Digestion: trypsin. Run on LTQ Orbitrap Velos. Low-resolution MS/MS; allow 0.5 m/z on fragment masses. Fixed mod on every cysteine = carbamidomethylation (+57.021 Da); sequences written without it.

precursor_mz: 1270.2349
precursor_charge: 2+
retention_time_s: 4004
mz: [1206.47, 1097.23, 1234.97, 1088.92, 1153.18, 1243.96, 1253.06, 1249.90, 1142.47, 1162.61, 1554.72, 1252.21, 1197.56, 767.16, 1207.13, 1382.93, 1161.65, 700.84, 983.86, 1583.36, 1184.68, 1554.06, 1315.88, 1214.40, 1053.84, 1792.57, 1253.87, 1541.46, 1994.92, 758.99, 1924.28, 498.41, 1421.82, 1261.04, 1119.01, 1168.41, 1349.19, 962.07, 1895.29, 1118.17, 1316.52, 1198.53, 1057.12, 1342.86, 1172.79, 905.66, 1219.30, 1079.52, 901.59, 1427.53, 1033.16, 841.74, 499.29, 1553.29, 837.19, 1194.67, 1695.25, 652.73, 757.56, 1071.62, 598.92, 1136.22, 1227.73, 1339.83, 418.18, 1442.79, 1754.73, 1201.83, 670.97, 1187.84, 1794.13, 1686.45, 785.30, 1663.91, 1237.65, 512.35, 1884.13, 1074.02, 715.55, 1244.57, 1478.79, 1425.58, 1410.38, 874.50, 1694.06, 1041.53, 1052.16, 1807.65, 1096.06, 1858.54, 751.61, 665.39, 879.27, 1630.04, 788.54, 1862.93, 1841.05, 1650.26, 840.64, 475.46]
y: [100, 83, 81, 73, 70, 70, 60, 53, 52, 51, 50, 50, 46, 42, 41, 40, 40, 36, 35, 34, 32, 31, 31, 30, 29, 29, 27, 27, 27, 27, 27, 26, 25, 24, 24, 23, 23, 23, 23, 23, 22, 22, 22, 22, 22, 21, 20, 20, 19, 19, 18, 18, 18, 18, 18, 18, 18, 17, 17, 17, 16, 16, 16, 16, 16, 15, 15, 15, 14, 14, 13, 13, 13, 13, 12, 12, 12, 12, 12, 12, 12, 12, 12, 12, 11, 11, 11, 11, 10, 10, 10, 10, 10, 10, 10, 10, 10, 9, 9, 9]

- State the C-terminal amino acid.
  Lysine, symbol K.

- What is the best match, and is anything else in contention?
  IRIDSLSAQLSQLQKQLAAKEAK
Confidence in the match: 0.99

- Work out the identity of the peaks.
  475.46 y4, 498.41 b4, 757.56 a7, 785.30 b7, 1079.52 b10-H2O or y20(2+), 1097.23 b20(2+), 1161.65 b21(2+), 1184.68 b11, 1227.73 y11, 1442.79 y13, 1554.06 b14, 1663.91 b15-H2O

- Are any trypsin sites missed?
  3, on the C-terminal side of R2, K15 and K20.

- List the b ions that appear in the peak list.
  b4, b7, b11, b14, b20 and b21.

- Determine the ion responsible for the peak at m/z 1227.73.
  At m/z 1227.73 the ion is y11, which denotes the last 11 residues (LQKQLAAKEAK), charge 1+.